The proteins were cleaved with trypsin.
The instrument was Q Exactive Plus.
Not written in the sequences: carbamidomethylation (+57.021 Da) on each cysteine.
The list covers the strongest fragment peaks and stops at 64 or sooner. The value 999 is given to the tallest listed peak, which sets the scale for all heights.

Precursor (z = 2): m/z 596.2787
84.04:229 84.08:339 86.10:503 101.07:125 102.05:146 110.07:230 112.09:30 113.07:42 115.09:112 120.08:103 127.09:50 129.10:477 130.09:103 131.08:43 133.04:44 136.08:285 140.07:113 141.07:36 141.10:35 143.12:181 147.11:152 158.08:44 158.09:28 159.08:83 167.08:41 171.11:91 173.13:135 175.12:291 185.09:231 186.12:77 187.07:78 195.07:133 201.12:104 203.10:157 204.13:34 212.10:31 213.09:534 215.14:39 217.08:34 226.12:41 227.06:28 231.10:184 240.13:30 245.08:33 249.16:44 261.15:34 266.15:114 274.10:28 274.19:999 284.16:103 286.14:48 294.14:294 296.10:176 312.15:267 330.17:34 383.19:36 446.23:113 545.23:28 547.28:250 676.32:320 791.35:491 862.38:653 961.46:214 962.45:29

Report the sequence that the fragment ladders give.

The precursor at m/z 596.2787 with charge 2+ has a neutral mass of 1190.543 Da.

y ions, from the C-terminus, starting at water plus a proton (19.018):
y1 175.12: +156.10 = R
y2 274.19: +99.07 = V
y4 446.23: +172.04 = possibly D + G
y5 547.28: +101.05 = T
y6 676.32: +129.04 = E
y7 791.35: +115.03 = D
y8 862.38: +71.03 = A
y9 961.46: +99.08 = V
MH+ exceeds the last y ion by 230.09, corresponding to possibly E + T, or M + V

Series: b; read from: N-terminus; start: a proton (1.007):
b2 231.10: +230.09 = possibly E + T, or M + V
b3 330.17: +99.07 = V

The steps fix [gap 230.09]VADET[gap 172.04]VR, where a mass stands for residues that they leave open.

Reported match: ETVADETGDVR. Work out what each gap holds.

Gap 230.09 -> ET (230.090)
Gap 172.04 -> GD (172.048)
Calculated mass 1190.542 Da; observed 1190.543 Da.

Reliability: 99%
Annotated peaks:
ion	m/z
imm E-H2O	84.04
a1	102.05
imm R-NH3	112.09
internal-TG-CO	131.08
internal-TG-H2O	141.07
internal-VA-CO	143.12
y1-NH3	158.09
internal-TG	159.08
internal-VA	171.11
internal-TV-CO	173.13
y1	175.12
internal-AD	187.07
internal-TV	201.12
a2	203.10
b2-H2O	213.09
internal-DE-CO	217.08
internal-DE-H2O	227.06
b2	231.10
internal-DE	245.08
internal-TGD	274.10
y2	274.19
internal-VAD	286.14
b3-H2O	312.15
b3	330.17
b4-H2O	383.19
y4	446.23
y5	547.28
y6	676.32
y7	791.35
y8	862.38
y9	961.46